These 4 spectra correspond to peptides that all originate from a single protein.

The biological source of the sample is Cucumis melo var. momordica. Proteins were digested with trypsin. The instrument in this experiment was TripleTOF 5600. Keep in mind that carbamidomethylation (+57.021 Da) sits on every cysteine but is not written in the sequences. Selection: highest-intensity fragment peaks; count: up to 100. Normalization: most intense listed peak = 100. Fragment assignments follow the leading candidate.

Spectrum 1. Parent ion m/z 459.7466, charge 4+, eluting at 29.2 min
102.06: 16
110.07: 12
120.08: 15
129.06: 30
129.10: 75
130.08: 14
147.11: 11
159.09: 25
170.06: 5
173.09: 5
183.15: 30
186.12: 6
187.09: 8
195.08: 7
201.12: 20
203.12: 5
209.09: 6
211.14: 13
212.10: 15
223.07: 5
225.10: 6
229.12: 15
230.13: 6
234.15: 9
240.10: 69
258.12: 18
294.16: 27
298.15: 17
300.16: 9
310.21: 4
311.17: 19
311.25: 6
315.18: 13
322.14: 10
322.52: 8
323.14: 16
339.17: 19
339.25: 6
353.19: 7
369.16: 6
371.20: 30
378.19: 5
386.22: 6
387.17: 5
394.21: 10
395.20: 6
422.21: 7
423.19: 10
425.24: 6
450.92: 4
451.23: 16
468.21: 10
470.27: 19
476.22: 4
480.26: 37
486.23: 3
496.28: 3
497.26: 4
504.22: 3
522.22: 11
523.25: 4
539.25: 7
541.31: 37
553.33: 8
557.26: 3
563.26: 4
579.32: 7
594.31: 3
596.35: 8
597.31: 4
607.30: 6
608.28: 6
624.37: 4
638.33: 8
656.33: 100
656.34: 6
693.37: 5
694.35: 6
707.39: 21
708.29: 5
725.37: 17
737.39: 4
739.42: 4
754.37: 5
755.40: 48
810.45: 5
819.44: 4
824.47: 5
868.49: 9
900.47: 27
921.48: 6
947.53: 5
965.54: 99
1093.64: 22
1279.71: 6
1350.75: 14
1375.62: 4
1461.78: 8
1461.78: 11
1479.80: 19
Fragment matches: 102.06: a(1); 110.07: immonium H; 129.10: y(1)-18; 147.11: y(1); 159.09: immonium W; 183.15: internal PI-28; 201.12: internal VE-28; 211.14: internal PI; 225.10: internal HS; 229.12: internal VE; 234.15: y(2); 240.10: b(2)-18; 300.16: internal VEA; 310.21: internal PIV; 315.18: internal WK; 322.52: y(9)^3; 339.17: b(3)-18; 353.19: y(3)-18; 369.16: internal EAW-18; 371.20: y(3); 386.22: internal AWK; 387.17: internal EAW; 395.20: internal AVHS; 425.24: internal PIVD; 450.92: y(12)^3; 468.21: b(4)-18; 470.27: y(4); 486.23: internal VEAW; 496.28: internal PIVDA; 539.25: b(5)-18; 541.31: y(5); 557.26: b(5); 638.33: y(6)-18; 656.33: y(6); 737.39: y(7)-18; 755.40: y(7); 868.49: y(8); 947.53: y(9)-18; 965.54: y(9); 1093.64: y(10); 1279.71: y(11); 1350.75: y(12); 1461.78: y(13)-18; 1479.80: y(13)
Suggested sequence: EQVEAWKPIVDAVHSK
Estimated confidence: 0.99

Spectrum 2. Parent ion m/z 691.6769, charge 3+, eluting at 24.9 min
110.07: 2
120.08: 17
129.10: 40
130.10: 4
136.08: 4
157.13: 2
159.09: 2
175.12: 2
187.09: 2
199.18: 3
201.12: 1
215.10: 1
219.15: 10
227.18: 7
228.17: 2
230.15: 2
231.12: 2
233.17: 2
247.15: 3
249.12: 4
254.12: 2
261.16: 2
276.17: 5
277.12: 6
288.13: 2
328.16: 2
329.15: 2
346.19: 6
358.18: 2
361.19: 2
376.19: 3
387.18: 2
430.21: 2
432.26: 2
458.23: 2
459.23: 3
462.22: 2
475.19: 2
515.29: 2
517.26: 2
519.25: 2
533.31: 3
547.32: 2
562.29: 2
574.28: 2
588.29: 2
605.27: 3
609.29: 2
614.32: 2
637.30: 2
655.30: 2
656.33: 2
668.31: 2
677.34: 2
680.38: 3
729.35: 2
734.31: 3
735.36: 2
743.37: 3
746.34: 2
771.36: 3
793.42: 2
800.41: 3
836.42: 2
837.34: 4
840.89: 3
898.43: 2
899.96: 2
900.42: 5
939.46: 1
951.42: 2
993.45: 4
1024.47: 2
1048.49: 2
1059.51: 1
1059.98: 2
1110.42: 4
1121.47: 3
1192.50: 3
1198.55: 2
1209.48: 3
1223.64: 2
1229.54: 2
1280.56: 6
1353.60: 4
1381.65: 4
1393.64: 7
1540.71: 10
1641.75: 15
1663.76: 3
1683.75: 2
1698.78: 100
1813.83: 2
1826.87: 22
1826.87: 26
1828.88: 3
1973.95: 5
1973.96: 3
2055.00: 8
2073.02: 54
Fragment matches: 120.08: immonium F; 136.08: immonium Y; 175.12: y(1); 219.15: a(2); 233.17: internal FI-28; 247.15: b(2); 249.12: internal TF; 261.16: internal FI; 276.17: internal FK; 346.19: y(3); 432.26: b(4); 515.29: b(5)-18; 533.31: b(5); 605.27: y(11)^2; 680.38: b(6); 746.34: y(6); 840.89: y(16)-18^2; 1121.47: y(10)-17; 1192.50: y(11)-17; 1280.56: y(12); 1393.64: y(13); 1540.71: y(14); 1641.75: y(15); 1698.78: y(16); 1826.87: y(17); 1973.95: y(18); 2073.02: prec
Suggested sequence: VFKGTFIAAGGYDREDGNR
Estimated confidence: 0.99

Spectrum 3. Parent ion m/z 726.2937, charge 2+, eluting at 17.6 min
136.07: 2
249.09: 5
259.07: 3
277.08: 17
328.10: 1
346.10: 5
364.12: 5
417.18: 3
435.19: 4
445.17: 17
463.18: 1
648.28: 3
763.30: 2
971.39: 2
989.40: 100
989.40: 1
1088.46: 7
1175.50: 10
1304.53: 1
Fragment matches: 249.09: a(2); 259.07: b(2)-18; 277.08: b(2); 346.10: b(3)-18; 364.12: b(3); 435.19: a(4); 445.17: b(4)-18; 463.18: b(4); 648.28: y(5); 763.30: y(6); 971.39: y(8)-18; 989.40: y(8); 1088.46: y(9); 1175.50: y(10); 1304.53: y(11)
Suggested sequence: M(+15.99)ESVPEDSECPR
Estimated confidence: 0.99

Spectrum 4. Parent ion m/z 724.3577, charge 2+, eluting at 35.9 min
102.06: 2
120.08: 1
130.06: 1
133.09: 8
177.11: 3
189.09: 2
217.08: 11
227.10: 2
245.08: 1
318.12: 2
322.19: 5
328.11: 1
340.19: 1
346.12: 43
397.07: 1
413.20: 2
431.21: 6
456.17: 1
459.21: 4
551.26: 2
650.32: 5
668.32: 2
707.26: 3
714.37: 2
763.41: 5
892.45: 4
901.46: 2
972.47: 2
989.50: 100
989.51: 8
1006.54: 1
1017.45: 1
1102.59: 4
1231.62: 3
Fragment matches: 102.06: immonium E; 120.08: immonium F; 189.09: a(2); 217.08: b(2); 227.10: internal PE; 318.12: a(3); 322.19: y(2); 328.11: b(3)-18; 340.19: internal EIP; 346.12: b(3); 431.21: a(4); 459.21: b(4); 551.26: y(4); 650.32: y(5); 668.32: internal PEIVND; 763.41: y(6); 892.45: y(7); 972.47: y(8)-17; 989.50: y(8); 1102.59: y(9); 1231.62: y(10)
Suggested sequence: TDEIPEIVNDFR
Estimated confidence: 0.99

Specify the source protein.
12-oxophytodienoate reductase 2-like (E6C27_scaffold485G00730, A0A5A7VPK0).

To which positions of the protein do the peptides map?
EQVEAWKPIVDAVHSK (86-101), TDEIPEIVNDFR (156-167), MESVPEDSECPR (277-288), VFKGTFIAAGGYDREDGNR (296-314).

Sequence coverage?
Out of 371 residues, 59; that is 16%.